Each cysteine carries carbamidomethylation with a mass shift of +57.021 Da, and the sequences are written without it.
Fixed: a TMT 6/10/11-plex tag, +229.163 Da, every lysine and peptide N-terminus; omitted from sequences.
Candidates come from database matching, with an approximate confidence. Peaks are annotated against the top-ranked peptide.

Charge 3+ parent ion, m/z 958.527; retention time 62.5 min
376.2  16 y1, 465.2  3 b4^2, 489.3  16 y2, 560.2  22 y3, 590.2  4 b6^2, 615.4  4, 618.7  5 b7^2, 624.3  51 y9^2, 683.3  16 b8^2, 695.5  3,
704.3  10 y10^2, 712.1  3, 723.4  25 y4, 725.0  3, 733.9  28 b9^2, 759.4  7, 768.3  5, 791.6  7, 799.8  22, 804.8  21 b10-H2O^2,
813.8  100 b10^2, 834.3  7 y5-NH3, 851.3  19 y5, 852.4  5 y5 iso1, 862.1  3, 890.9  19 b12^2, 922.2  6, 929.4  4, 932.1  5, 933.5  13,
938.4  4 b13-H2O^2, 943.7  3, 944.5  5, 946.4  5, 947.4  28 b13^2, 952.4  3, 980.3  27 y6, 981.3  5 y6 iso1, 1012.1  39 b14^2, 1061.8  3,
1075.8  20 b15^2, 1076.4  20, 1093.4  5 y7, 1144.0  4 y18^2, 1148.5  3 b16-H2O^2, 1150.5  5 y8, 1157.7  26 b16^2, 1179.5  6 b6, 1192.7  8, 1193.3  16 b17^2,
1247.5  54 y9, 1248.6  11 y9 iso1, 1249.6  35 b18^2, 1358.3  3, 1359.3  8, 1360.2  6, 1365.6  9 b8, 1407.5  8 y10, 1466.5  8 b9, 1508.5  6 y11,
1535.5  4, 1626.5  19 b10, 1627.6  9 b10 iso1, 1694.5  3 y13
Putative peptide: KQITSYGETCPGLEQYAIK
Probability: 99%
PTMs: only the fixed ones
Share of listed intensity explained: 82%
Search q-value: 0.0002
Termini: one end was not made by the enzyme
Order not fixed by the main ion series: Q2-T4, S5-Y6

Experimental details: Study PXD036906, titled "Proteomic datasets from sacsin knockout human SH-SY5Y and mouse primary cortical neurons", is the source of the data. Source organism: Mus musculus. Digestion protease: trypsin. Fragmentation | CID. Low-resolution MS/MS; allow 0.5 m/z on fragment masses.